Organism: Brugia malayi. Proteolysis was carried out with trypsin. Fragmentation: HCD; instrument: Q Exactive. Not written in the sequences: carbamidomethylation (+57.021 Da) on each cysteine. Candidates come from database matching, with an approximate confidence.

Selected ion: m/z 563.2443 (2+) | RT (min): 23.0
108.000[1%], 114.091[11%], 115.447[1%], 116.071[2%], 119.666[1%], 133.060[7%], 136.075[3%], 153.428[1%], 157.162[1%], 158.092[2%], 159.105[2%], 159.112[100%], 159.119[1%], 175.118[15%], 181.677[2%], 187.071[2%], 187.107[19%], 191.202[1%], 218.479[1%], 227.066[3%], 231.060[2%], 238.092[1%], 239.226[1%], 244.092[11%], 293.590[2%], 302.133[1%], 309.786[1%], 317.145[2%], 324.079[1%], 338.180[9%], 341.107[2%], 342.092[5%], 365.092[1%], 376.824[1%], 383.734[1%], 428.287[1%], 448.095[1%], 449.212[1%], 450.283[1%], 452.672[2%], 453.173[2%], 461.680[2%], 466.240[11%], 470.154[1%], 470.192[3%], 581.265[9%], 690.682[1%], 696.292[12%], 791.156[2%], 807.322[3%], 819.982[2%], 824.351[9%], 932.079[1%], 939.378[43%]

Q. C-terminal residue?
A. That is arginine (R).

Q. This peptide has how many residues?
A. Its length is 9 residues.

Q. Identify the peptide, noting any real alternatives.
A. {"SVDQDDQYR": 0.99}

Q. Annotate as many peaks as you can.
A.
- 136.075: immonium Y
- 158.092: y1-NH3
- 159.112: a2
- 175.118: y1
- 187.107: b2
- 231.060: internal DD
- 244.092: internal DQ
- 302.133: b3
- 338.180: y2
- 449.212: y3-NH3
- 461.680: y7-NH3++
- 466.240: y3
- 470.192: y7++
- 581.265: y4
- 696.292: y5
- 807.322: y6-NH3
- 824.351: y6
- 939.378: y7

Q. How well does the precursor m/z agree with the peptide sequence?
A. Theoretical m/z = 563.2440, thus error = +0.5 ppm.